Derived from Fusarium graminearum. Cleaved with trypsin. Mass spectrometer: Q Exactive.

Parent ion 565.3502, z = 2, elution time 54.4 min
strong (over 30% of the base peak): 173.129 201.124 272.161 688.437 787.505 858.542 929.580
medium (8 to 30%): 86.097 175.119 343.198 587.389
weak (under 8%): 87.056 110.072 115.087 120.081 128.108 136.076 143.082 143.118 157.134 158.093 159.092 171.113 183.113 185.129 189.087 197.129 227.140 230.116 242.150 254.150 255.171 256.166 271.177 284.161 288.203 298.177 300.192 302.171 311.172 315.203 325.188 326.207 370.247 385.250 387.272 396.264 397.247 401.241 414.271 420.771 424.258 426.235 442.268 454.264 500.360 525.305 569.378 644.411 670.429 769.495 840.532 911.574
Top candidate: SLAAVTSLVLR
Est. probability: 99%
Chemical formula: C50H92N14O15
Monoisotopic mass: 1128.6867 Da
Precursor mass error: -0.7 ppm
Bonds covered: 9 of 10
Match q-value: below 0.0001
From protein: peptidylprolyl isomerase (FUG_LOCUS511554, A0A4E9EIY4)
Location: 774-784
Residues whose order the peaks leave open: S1-L2
Fragment assignments:
imm L/I 86.097
internal AA-CO 115.087
internal AA 143.082
internal AV-CO 143.118
internal LA-CO 157.134
y1-NH3 158.093
internal AV 171.113
a2 173.129
y1 175.119
b2-H2O 183.113
internal LA 185.129
internal TS 189.087
b2 201.124
internal AAV 242.150
b3-H2O 254.150
internal LAA 256.166
y2-NH3 271.177
b3 272.161
internal TSL-H2O 284.161
y2 288.203
internal SLV 300.192
internal TSL 302.171
a4 315.203
b4-H2O 325.188
b4 343.198
y3-NH3 370.247
y7-H2O²⁺ 385.250
y3 387.272
internal VTSL 401.241
a5 414.271
y8-H2O²⁺ 420.771
b5-H2O 424.258
b5 442.268
y4 500.360
b6-H2O 525.305
y5-H2O 569.378
y5 587.389
y6-H2O 670.429
y6 688.437
y7-H2O 769.495
y7 787.505
y8-H2O 840.532
y8 858.542
y9-H2O 911.574
y9 929.580